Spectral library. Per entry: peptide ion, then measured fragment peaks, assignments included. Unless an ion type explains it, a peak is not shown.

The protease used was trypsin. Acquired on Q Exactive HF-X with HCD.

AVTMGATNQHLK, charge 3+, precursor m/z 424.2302
#1 101.073	7 [imm. Q]
#2 104.054	9 [imm. M]
#3 110.073	6 [imm. H]
#4 129.068	5 [internal GA]
#5 129.104	19 [y1-H2O]
#6 130.088	9 [y1-NH3]
#7 143.120	100 [a2]
#8 147.115	19 [y1]
#9 171.115	29 [b2]
#10 173.131	3 [internal VT-CO]
#11 189.072	4 [internal MG]
#12 201.126	8 [internal VT]
#13 205.103	56 [internal TM-CO]
#14 233.099	14 [internal TM]
#15 244.169	4 [a3]
#16 251.154	4 [internal HL]
#17 254.153	3 [b3-H2O]
#18 260.200	8 [y2]
#19 272.164	5 [b3]
#20 290.120	8 [internal TMG]
#21 370.711	8 [y6++]
#22 397.263	7 [y3]
#23 434.741	20 [y8++]
#24 500.263	9 [y9++]
#25 525.325	3 [y4]
#26 550.788	4 [y10++]
#27 639.368	9 [y5]
#28 723.384	4 [y6-NH3]
#29 740.416	16 [y6]
#30 811.451	6 [y7]
#31 850.461	3 [y8-H2O]
#32 851.452	4 [y8-NH3]
#33 868.474	55 [y8]
Assignment confidence: 0.99

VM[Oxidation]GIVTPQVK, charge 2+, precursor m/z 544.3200
#1 101.072	6 [imm. Q]
#2 129.104	21 [y1-H2O]
#3 130.088	5 [y1-NH3]
#4 147.115	12 [y1]
#5 183.115	25 [b2-CH4SO]
#6 240.137	5 [b3-CH4SO]
#7 246.184	9 [y2]
#8 247.114	44 [b2]
#9 304.136	31 [b3]
#10 318.152	22 [internal M[Oxidation]GI]
#11 325.190	12 [internal PQV]
#12 357.218	3 [y3-NH3]
#13 371.233	4 [internal GIVT]
#14 389.226	26 [a4]
#15 417.221	12 [b4]
#16 426.242	5 [internal VTPQ]
#17 462.785	13 [y9-CH4SO++]
#18 471.298	79 [y4]
#19 486.273	4 [y9-NH3++]
#20 494.785	6 [y9++]
#21 512.320	22 [parent-CH4SO++]
#22 554.334	5 [y5-H2O]
#23 572.346	38 [y5]
#24 653.408	5 [y6-H2O]
#25 671.417	59 [y6]
#26 784.508	11 [y7]
#27 841.524	100 [y8]
#28 924.556	4 [y9-CH4SO]
#29 988.563	6 [y9]
Assignment confidence: 0.99

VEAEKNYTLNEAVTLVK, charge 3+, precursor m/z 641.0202
#1 102.057	19 [imm. E]
#2 129.104	36 [y1-H2O]
#3 130.088	11 [y1-NH3]
#4 136.078	17 [imm. Y]
#5 147.115	25 [y1]
#6 187.146	7 [internal TL-CO]
#7 201.126	100 [a2]
#8 215.141	9 [internal TL]
#9 228.137	8 [internal LN]
#10 229.121	86 [b2]
#11 244.096	10 [internal NE]
#12 246.184	16 [y2]
#13 300.160	12 [b3]
#14 315.133	7 [internal NEA]
#15 329.185	6 [internal AEK]
#16 359.269	10 [y3]
#17 437.256	8 [y8++]
#18 443.230	6 [internal AEKN]
#19 459.226	11 [b8-H2O++]
#20 460.318	30 [y4]
#21 507.264	6 [internal KNYT]
#22 559.387	22 [y5]
#23 630.426	41 [y6]
#24 671.342	6 [b6]
#25 746.932	9 [y13++]
#26 747.437	9 [y13++ M+1]
#27 759.470	28 [y7]
#28 834.415	11 [b7]
#29 838.458	11 [y15-NH3++]
#30 846.971	20 [y15++]
#31 856.488	8 [y8-NH3]
#32 873.514	54 [y8]
#33 902.989	9 [y16-NH3++]
#34 911.493	9 [y16++]
#35 917.453	13 [b8-H2O]
#36 935.461	18 [b8]
#37 986.604	17 [y9]
#38 1087.648	11 [y10]
#39 1250.708	7 [y11]
#40 1364.766	9 [y12]
Assignment confidence: 0.99